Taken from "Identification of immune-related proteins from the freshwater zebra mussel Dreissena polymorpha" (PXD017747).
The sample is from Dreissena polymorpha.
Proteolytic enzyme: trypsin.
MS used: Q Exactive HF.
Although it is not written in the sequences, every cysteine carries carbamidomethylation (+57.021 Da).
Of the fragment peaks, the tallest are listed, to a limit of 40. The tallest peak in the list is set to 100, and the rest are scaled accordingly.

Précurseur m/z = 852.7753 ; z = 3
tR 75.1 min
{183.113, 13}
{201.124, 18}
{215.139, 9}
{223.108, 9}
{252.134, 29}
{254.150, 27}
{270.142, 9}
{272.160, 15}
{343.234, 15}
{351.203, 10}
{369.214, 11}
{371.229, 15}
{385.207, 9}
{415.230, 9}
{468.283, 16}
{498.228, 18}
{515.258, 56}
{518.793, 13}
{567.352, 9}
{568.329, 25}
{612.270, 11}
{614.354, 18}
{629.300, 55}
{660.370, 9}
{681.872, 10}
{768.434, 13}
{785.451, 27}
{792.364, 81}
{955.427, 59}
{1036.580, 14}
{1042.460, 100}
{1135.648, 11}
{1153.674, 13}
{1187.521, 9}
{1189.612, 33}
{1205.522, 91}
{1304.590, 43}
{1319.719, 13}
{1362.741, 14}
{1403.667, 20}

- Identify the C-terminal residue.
  Arginine, written R.

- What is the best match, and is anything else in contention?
  ISAVSGVK(carb)PATVVVYSYYNPNER
Reliability: 0.90

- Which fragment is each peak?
  * 183.113 = b2-18
* 201.124 = b2
* 254.150 = b3-18
* 272.160 = b3
* 343.234 = a4
* 369.214 = internal PATV
* 371.229 = b4
* 415.230 = internal SGVK(carb)
* 468.283 = internal PATVV
* 498.228 = y4-17
* 515.258 = y4
* 518.793 = b11-18^2
* 567.352 = internal PATVVV
* 568.329 = b12-18^2
* 612.270 = y5-17
* 614.354 = b7
* 629.300 = y5
* 785.451 = b8
* 792.364 = y6
* 955.427 = y7
* 1036.580 = b11-18
* 1042.460 = y8
* 1135.648 = b12-18
* 1187.521 = y9-18
* 1205.522 = y9
* 1304.590 = y10
* 1403.667 = y11

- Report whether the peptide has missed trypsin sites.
  Count: 0.

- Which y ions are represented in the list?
  y4, y5, y6, y7, y8, y9, y10 and y11.